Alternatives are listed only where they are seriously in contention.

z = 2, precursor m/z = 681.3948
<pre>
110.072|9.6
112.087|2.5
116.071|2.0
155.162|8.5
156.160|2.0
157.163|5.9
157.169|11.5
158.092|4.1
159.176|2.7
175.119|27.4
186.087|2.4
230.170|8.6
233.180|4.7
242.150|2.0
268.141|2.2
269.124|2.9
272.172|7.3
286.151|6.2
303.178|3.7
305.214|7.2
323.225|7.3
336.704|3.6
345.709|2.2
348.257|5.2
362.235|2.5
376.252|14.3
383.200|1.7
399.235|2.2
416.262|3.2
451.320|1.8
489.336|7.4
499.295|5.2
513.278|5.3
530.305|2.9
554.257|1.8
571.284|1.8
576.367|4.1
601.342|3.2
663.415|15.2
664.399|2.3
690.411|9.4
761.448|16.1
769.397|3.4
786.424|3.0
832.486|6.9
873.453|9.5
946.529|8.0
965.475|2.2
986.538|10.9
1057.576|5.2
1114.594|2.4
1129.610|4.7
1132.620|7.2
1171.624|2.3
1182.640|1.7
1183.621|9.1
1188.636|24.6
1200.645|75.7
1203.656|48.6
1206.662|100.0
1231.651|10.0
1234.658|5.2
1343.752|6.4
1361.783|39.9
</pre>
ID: [TMTpro]-ALSNAANLQR (prob. 99%)
Modified residues: a TMTpro tag on the N-terminus
Molecular formula: C51[13C]7H101N17[15N]2O18
Calculated mass: 1360.7748 Da
Precursor mass error: +0.2 ppm
Intensity explained: 33%
Bond coverage: 9 of 9
Protein's organism: Homo sapiens
Measured neutral mass: 1360.775 Da
Order not shown by the fragments: none
Identified fragments: 112.087 = imm. R-NH3; 158.092 = y1-NH3; 175.119 = y1; 286.151 = y2-NH3; 303.178 = y2; 305.214 = whole tag; 348.257 = a1; 376.252 = b1; 399.235 = y3-NH3; 416.262 = y3; 489.336 = b2; 513.278 = y4-NH3; 530.305 = y4; 576.367 = b3; 601.342 = y5; 690.411 = b4; 761.448 = b5; 769.397 = y7-NH3; 786.424 = y7; 832.486 = b6; 873.453 = y8; 946.529 = b7; 986.538 = y9; 1361.783 = precursor

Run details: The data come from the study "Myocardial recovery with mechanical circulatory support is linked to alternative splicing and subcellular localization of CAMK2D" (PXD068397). The sample is from Homo sapiens. Protease: trypsin. Note that the instrument was Q Exactive HF-X. Multiply charged fragments may be listed at their singly charged m/z, since the data were charge-deconvoluted.